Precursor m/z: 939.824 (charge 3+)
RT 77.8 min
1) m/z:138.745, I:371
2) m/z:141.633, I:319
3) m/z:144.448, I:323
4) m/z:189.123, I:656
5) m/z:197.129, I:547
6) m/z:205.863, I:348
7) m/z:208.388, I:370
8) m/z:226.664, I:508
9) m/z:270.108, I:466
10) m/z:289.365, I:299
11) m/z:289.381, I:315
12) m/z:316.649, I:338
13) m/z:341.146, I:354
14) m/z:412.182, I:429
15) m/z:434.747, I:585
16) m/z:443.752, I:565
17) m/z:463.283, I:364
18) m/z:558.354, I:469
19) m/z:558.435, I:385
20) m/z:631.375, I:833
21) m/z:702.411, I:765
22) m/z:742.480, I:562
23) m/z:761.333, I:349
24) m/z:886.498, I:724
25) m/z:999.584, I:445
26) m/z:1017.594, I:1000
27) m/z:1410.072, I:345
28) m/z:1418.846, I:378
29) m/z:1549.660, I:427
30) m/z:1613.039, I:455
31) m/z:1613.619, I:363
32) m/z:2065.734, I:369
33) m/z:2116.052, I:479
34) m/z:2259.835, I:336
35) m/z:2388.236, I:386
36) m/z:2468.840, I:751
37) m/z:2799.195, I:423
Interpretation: [+304.2071]-TGPAATTLPDGAAAESLVESSEVAVIG - possible
Observed mass: 2816.450 Da
Labelled peaks:
1017.59	b8
631.38	b4
702.41	b5
886.50	b7-H2O
189.12	y2
2116.05	y22
270.11	PDG internal
999.58	b8-H2O
412.18	PDGAA internal
463.28	b2
341.15	PDGA internal

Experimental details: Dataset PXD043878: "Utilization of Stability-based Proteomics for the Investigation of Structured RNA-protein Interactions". Sample species: Homo sapiens. The sample: strain: LNCaP; material: nuclear lysate. Protease used: trypsin. Instrument: Orbitrap Exploris 480, HCD.